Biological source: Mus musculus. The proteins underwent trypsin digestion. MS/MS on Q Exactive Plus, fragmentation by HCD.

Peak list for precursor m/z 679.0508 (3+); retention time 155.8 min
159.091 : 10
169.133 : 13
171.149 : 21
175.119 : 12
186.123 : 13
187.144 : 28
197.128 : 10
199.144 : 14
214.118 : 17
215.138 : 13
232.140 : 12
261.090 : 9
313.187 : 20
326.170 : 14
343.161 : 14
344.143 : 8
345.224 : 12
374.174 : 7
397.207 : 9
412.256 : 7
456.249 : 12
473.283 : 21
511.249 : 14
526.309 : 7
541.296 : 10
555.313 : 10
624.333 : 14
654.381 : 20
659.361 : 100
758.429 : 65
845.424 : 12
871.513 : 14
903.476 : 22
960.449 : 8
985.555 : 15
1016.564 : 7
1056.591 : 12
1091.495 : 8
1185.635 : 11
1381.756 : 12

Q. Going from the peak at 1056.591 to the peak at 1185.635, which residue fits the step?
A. The residue mass of glutamate (E) is 129.043, which matches the gap of 129.044.

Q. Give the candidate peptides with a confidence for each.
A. VVNVELPVEANLVWQLGR [high, 99%]

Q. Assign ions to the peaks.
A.
| m/z | ion |
|---|---|
| 659.361 | y5 |
| 758.429 | y6 |
| 473.283 | y4 |
| 171.149 | a2 |
| 654.381 | b6 |
| 313.187 | b3 |
| 214.118 | int VN |
| 985.555 | y8 |
| 343.161 | int NVE |
| 199.144 | b2 |
| 871.513 | y7 |
| 624.333 | int PVEANL |
| 326.170 | int PVE |
| 511.249 | int PVEAN |
| 169.133 | int PV-CO |
| 186.123 | int VN-CO |
| 175.119 | y1 |
| 345.224 | y3 |
| 1056.591 | y9 |
| 1381.756 | y12 |
| 232.140 | y2 |
| 1185.635 | y10 |
| 159.091 | imm. W |
| 541.296 | b5 |
| 197.128 | int PV |
| 397.207 | int PVEA |
| 412.256 | b4 |